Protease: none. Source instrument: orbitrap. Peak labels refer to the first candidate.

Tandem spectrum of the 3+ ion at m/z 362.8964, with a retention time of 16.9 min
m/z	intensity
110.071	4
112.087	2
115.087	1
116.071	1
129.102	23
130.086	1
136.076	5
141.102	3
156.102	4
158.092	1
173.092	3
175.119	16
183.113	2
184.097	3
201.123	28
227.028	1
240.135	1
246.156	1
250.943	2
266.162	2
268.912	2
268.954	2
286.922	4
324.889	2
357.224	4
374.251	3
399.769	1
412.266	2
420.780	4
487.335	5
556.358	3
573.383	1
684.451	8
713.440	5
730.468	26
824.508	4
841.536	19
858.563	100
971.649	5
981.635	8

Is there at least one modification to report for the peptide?
None.

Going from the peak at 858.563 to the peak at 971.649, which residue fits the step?
A gap of 113.086 fits leucine or isoleucine (L/I), residue mass 113.084.

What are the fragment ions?
175.119 → y1 +R
374.251 → y3 +AK
487.335 → y4 +I
730.468 → y6 +SR
858.563 → y7 +K
971.649 → y8 +I
158.092 → y1-NH3
841.536 → y7-NH3
420.780 → y7-H2O^2
201.123 → a2
357.224 → internal SRI
112.087 → R-NH3 immonium

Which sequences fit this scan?
  DIKSRIAKR - secure

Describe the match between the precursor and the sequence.
Calculation gives m/z 362.8963, hence an error of +0.4 ppm.